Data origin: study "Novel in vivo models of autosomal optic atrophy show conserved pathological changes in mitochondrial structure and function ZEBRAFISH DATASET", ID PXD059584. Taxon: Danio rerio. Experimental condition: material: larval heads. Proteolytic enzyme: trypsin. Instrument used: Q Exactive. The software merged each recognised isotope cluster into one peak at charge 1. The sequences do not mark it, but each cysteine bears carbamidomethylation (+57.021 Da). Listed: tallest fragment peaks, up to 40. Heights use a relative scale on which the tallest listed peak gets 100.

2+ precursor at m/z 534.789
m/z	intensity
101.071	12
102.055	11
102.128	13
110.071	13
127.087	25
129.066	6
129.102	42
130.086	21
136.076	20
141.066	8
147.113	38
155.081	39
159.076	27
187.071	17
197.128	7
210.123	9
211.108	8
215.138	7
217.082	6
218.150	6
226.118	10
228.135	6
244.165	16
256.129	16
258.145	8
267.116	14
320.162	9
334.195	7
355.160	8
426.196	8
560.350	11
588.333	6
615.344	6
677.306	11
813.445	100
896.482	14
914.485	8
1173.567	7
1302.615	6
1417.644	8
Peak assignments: 147.11 y1 | 588.33 y5 | 813.45 y7 | 914.49 y8 | 155.08 b2 | 256.13 b3 | 129.10 y1-H2O | 130.09 y1-NH3 | 258.15 y2-NH3 | 896.48 y8-H2O | 127.09 a2 | 228.14 a3 | 226.12 PQ internal | 355.16 PQE internal | 426.20 PQEA internal | 101.07 imm. Q | 102.06 imm. E
Peptide candidates: {"GPTPQEAIQK": 0.90}
Mods: none | Molecular formula: C46H77N13O16 | Measured neutral mass: 1067.563 Da